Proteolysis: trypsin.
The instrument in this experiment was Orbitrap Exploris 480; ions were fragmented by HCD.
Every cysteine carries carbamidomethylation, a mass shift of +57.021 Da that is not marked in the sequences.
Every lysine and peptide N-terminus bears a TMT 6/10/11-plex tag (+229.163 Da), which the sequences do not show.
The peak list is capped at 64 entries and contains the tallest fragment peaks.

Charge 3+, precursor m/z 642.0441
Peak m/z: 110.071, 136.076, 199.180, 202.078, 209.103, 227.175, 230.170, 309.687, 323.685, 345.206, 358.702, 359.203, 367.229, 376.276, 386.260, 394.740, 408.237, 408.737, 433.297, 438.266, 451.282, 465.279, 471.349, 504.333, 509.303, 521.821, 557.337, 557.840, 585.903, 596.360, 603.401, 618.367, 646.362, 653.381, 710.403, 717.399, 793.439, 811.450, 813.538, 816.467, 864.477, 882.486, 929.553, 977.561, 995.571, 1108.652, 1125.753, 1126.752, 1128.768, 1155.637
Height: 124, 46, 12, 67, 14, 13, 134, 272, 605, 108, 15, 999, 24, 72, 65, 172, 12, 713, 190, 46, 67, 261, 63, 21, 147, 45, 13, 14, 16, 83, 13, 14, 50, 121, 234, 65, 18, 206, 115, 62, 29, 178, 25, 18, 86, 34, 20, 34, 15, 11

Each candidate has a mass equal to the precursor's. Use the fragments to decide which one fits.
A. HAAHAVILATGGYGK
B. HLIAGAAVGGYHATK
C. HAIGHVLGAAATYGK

A.

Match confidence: 99%
What each peak is:
110.071  H immonium
136.076  Y immonium
199.180  int IL-CO
209.103  int AH
227.175  int IL
230.170  whole tag
323.685  b4++
359.203  b5++
367.229  b1+
376.276  y1+
408.737  b6++
433.297  y2+
438.266  b2+
465.279  b7++
509.303  b3+
521.821  b8++
557.337  b9++
557.840  b9++ M+1
596.360  y3+
618.367  a4+
646.362  b4+
653.381  y4+
710.403  y5+
717.399  b5+
793.439  y6-H2O+
811.450  y6+
816.467  b6+
864.477  y7-H2O+
882.486  y7+
929.553  b7+
977.561  y8-H2O+
995.571  y8+
1108.652  y9+